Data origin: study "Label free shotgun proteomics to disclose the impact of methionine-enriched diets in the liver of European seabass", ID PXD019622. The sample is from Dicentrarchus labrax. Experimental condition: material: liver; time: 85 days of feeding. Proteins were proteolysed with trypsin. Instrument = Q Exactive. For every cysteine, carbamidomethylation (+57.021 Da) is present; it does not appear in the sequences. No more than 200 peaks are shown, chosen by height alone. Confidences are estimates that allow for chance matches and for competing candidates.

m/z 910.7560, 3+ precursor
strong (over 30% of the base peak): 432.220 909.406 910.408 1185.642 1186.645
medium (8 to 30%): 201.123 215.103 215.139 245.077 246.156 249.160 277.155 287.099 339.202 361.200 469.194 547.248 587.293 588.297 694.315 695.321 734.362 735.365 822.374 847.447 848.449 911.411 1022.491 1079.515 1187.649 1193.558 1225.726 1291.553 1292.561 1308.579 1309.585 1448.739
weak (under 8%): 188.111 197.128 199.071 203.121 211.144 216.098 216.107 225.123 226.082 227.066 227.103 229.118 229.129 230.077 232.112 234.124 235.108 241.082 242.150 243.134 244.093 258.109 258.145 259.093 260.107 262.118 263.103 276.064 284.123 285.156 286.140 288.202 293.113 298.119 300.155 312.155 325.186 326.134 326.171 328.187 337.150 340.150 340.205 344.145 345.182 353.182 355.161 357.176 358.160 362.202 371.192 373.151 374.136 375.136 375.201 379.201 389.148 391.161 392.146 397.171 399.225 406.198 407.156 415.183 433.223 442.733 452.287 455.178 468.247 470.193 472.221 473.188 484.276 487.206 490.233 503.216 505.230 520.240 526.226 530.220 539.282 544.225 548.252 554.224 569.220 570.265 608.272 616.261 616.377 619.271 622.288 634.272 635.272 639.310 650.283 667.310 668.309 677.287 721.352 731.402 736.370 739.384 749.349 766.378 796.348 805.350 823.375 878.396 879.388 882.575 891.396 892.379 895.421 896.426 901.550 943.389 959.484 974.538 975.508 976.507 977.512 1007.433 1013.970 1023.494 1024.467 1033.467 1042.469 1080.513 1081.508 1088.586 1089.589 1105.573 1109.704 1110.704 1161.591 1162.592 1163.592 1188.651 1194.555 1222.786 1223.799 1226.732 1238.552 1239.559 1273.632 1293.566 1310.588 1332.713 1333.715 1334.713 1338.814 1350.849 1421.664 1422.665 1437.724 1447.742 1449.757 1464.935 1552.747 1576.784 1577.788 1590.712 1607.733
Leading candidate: LYENFVEEVDAIDNGISQFDGEAR (confidence 99%)
PTMs: none; Elemental formula: C119H176N30O44; Monoisotopic mass: 2729.2457 Da; Cleavages seen: 20 of 23; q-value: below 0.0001; Protein: Uncharacterized protein (myg1, A0A8C4F4U6); Taxon: Dicentrarchus labrax; Observed mass: 2729.246 Da; Order not fixed by the main ion series: L1-Y2, I16-S17, A23-R24
Fragment assignments:
y4	432.220
y6	694.315
y12	1308.579
y2	246.156
y12 iso1	1309.585
a2	249.160
y7	822.374
y5	547.248
y11	1193.558
y10	1079.515
y12-NH3	1291.553
b2	277.155
y9	1022.491
int. DNG	287.099
y6 iso1	695.321
y12-NH3 iso1	1292.561
b5	667.310
y11 iso1	1194.555
y10 iso1	1080.513
y4 iso1	433.223
int. VEE	358.160
y7 iso1	823.375
y8-NH3	892.379
y12 iso2	1310.588
b8	1024.467
int. ENF	391.161
b6	766.378
b5-NH3	650.283
b6-NH3	749.349
int. YEN-H2O	389.148
b10	1238.552
int. DAI	300.155
y3	375.201
int. GEA	258.109
b7	895.421
y5 iso1	548.252
int. YEN	407.156
int. VDA	286.140
y9 iso1	1023.494
y8-H2O	891.396
int. EEVD	473.188
y7-NH3	805.350
b10 iso1	1239.559
int. VEE-H2O	340.150
int. FVEE	505.230
int. ENF-H2O	373.151
int. GIS	258.145
y13	1421.664
int. ENFV	490.233
b4	520.240
int. YENF	554.224
int. EVDA	415.183
b3	406.198
y10 iso2	1081.508
a5	639.310
b8-NH3	1007.433
int. EVD-H2O	326.134
int. NGI	285.156
y15-NH3	1590.712
y5-NH3	530.220
y2-NH3	229.129
b7 iso1	896.426
y15	1607.733
y6-NH3	677.287
b5 iso1	668.309
y13 iso1	1422.665
b7-NH3	878.396
y12-NH3 iso2	1293.566
int. EVD	344.145
b4-NH3	503.216
int. VDAI	399.225
Apparently also in the isolation window: ELEDFPLQLFPEWR [z=2] - b2 243.134, y2 361.200, b4 487.206, y4 587.293, b5 634.272, y5 734.362, y6 847.447, y7 975.508, y8 1088.586, y9 1185.642, y10 1332.713, y11 1447.742, y12 1576.784